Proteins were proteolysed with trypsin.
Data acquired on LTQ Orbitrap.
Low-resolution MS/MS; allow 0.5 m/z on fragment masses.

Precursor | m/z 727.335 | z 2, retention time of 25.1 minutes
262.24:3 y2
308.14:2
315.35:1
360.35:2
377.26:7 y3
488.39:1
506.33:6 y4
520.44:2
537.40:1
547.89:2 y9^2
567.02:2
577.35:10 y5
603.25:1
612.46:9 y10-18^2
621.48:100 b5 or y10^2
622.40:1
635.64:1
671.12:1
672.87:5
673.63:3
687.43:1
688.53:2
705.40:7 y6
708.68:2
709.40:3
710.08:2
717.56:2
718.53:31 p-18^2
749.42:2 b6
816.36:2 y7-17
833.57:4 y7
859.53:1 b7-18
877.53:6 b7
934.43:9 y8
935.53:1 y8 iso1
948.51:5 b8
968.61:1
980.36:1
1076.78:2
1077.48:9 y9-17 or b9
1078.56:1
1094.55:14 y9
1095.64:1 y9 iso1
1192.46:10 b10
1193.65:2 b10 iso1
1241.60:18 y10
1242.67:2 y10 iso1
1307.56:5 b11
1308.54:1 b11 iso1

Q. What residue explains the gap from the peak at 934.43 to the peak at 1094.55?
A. Difference 160.12, in line with cysteine (C) with carbamidomethylation (residue mass 160.03).

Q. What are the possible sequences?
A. LVFC[Carbamidomethyl]TQQAEDDK
Probability correct: 0.99

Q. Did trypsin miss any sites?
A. None were missed.

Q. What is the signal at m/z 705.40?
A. The signal at m/z 705.40 corresponds to y6, namely the last 6 residues (QAEDDK), charge 1+.

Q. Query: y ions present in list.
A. y2, y3, y4, y5, y6, y7, y8, y9 and y10.